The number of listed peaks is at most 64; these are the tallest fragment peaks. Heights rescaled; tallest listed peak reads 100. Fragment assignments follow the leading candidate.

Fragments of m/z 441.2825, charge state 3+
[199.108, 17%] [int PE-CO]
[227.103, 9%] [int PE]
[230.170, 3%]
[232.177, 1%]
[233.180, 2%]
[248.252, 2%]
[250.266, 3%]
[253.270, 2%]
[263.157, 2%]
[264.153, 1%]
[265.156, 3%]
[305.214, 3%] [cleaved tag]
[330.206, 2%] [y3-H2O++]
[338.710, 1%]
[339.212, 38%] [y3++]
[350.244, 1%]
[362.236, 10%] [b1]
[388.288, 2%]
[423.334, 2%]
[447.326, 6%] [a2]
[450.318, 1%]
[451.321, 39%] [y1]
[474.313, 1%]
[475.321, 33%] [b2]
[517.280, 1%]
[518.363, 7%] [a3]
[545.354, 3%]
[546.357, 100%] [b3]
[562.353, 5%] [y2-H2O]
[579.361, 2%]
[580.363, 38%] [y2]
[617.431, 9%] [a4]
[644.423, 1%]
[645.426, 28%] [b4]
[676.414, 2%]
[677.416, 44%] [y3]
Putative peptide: [TMTpro]-GIAVPEK[TMTpro] (highly likely, 95%)
Modifications: a TMTpro tag on the N-terminus and a TMTpro tag on K7 | Chemical formula: C48[13C]14H106N10[15N]4O16 | Precursor error: -0.4 ppm | Intensity explained: 92% | Protein match: Serine--tRNA ligase, cytoplasmic (Sars1, P26638) | Location: 449-455 | Taxon: Mus musculus | Order not fixed by the main ion series: none

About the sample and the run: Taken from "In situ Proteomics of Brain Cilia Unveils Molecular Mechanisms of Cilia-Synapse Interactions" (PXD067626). The material is from Mus musculus. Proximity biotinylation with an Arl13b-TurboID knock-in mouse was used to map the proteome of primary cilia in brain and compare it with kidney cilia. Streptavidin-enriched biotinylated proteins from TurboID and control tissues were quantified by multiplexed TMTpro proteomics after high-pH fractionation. Sample conditions: extract: streptavidin-enriched biotinylated proteins; fraction: fraction 7. Digested with trypsin. The technique used to fragment the peptides was HCD.